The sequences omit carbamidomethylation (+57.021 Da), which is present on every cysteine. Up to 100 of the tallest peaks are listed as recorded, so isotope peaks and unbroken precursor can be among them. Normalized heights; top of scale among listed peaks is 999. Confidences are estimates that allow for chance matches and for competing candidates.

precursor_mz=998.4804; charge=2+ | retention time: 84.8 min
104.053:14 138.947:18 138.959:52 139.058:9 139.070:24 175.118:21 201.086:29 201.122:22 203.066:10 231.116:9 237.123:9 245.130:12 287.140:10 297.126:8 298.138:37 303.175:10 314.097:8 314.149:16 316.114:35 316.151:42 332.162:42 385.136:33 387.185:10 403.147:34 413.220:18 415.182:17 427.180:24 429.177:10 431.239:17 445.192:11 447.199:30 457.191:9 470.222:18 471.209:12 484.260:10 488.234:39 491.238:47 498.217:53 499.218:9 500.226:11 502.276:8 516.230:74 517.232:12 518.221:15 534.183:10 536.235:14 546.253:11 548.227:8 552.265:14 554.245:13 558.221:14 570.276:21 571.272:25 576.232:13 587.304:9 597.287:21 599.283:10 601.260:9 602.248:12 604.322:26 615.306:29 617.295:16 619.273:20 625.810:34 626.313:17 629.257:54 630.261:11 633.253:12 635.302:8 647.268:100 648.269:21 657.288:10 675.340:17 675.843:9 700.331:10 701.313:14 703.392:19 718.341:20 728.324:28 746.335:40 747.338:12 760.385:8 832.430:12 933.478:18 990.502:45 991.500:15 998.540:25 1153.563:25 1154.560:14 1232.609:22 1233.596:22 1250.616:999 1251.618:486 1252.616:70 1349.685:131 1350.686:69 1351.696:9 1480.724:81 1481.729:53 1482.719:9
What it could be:
  AEDSLMVPYGTEVIGMQR, probability 0.99
PTMs: none | Elemental formula: C85H138N22O29S2 | Mass error: +1.1 ppm | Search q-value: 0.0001 | Species: Marchantia polymorpha
Marked peaks: 175.118 y_1, 303.175 y_2, 491.238 y_4, 604.322 y_5, 703.392 y_6, 832.430 y_7, 933.478 y_8, 990.502 y_9, 1153.563 y_10, 1250.616 y_11, 625.810 y_11^2, 1349.685 y_12, 675.340 y_12^2, 1480.724 y_13, 201.086 b_2, 316.114 b_3, 403.147 b_4, 516.230 b_5, 647.268 b_6, 746.335 b_7, 1232.609 y_11-H2O, 1233.596 y_11-NH3, 617.295 y_11-NH3^2, 385.136 b_4-H2O, 498.217 b_5-H2O, 629.257 b_6-H2O, 728.324 b_7-H2O, 488.234 a_5, 619.273 a_6, 718.341 a_7, 201.122 internal SL, 203.066 internal DS, 231.116 internal MV, 245.130 internal LM, 298.138 internal DSL-H2O, 316.151 internal DSL, 332.162 internal SLM, 387.185 internal GTEV, 445.192 internal EDSL, 104.053 M immonium, 499.218 b_5-H2O 13C, 517.232 b_5 13C, 626.313 y_11^2 13C, 630.261 b_6-H2O 13C, 648.269 b_6 13C, 675.843 y_12^2 13C, 747.338 b_7 13C, 991.500 y_9 13C, 1154.560 y_10 13C, 1251.618 y_11 13C, 1252.616 y_11 13C2, 1350.686 y_12 13C, 1351.696 y_12 13C2, 1481.729 y_13 13C

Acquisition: organism=Marchantia polymorpha. Recorded for this sample: run type: fraction series; material: thallus with rhizoids; pooled conditions: Tak-1, Tak-2, Mpfer-1, Mpmri-1; extract: strong cation exchange fractionation; fraction: SCX fraction 5. The proteins had been digested by trypsin. Instrument: Q Exactive Plus (fragmentation by HCD).